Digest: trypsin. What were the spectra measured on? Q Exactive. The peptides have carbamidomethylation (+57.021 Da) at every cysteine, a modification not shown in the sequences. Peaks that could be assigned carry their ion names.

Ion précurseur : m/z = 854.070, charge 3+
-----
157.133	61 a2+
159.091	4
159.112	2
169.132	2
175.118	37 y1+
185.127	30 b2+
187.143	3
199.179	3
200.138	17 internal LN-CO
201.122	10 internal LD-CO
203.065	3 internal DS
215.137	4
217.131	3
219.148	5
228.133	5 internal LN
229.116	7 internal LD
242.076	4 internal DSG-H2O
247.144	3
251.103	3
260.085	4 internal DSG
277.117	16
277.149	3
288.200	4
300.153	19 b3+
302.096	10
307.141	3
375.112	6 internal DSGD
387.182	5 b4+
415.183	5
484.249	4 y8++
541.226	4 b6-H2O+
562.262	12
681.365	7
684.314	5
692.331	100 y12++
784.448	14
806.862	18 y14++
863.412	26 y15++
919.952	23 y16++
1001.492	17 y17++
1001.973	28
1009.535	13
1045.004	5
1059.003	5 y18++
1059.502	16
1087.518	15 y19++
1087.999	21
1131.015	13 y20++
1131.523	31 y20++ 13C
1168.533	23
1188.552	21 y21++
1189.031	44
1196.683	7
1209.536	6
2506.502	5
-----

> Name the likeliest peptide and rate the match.
ALDSGDYLLNDPFGDRFTTTADR [99%]

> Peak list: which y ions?
y1, y8, y12, y14, y15, y16, y17, y18, y19, y20 and y21.